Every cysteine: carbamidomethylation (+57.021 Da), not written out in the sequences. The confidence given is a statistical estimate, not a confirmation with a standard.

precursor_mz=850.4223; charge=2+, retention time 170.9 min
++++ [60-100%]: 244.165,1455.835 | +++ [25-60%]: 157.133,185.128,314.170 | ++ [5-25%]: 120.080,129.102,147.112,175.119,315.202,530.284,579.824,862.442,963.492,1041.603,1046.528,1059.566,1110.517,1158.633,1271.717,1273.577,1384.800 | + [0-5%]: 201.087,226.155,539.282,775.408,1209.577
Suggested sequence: AIELYM(+15.99)TSMADAVIR
Confidence: 99%
Chemical formula: C73H122N18O24S2
Calculated mass: 1698.8321 Da
Precursor error: -1.2 ppm
Cleavages seen: 8 of 14
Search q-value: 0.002
From protein: Small ribosomal subunit protein uS2 (rpsB, Q88MI0)
Protein positions: 209-223
Taxon: Pseudomonas putida
Peak labels:
  157.13 a2
  175.12 y1
  185.13 b2
  314.17 b3
  775.41 y7
  862.44 y8
  963.49 y9
  1046.53 y10-64
  1110.52 y10
  1273.58 y11

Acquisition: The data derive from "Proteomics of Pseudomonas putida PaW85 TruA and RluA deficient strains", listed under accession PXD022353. Origin (species): Pseudomonas putida KT2440. The protease here was trypsin. The instrument in this experiment was LTQ Orbitrap XL.